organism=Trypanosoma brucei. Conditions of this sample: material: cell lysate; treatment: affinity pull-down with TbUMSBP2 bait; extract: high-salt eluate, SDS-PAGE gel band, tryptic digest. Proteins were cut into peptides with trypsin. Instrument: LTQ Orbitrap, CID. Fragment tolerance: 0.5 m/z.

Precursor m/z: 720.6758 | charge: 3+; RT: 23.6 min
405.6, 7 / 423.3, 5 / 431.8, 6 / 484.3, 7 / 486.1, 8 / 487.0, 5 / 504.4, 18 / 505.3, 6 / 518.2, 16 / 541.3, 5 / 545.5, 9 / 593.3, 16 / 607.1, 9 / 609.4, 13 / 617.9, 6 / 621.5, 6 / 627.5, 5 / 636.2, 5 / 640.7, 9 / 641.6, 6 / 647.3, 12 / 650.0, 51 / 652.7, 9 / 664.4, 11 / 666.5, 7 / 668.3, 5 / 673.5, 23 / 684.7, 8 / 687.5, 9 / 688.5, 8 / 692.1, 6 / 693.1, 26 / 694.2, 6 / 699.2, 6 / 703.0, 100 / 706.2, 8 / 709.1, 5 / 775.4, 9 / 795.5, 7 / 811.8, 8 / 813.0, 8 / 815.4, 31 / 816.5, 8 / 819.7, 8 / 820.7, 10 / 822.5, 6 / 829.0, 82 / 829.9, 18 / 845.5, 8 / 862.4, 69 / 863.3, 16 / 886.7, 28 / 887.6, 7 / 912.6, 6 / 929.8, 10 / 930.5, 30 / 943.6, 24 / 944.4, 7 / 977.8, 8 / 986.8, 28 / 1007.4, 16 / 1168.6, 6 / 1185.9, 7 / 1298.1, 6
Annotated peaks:
mz,ion
518.2,y4
647.3,y5 +E
775.4,y6 +Q
862.4,y7 +S
431.8,y7++
545.5,y9++ +NI
609.4,y10++ +Q
673.5,y11++ +Q
829.0,y14++ +PDV
886.7,y15++ +D
929.8,y16++ +S
986.8,y17++ +L
504.4,b5
815.4,b8 +PDV
593.3,b11++ +QQN
650.0,b12++ +I
1007.4,b18++
845.5,y7-NH3
664.4,y11-H2O++
943.6,b9 or b17++
505.3,b5 isotope
816.5,b8 isotope
863.3,y7 isotope
Candidates, best first: {"STLSDPDVQQNISQEDQQK": "very strong, 99%"}
Modified residues: none | Elemental formula: C87H142N26O38 | Monoisotopic mass: 2158.9978 Da | Precursor error: +3.6 ppm | Matched intensity: 54% | Backbone bonds with an ion: 13 of 18 | Protein: Heat shock 70 kDa protein, putative (Tb07.29K4.620, Q57VR7) | Protein positions: 551-569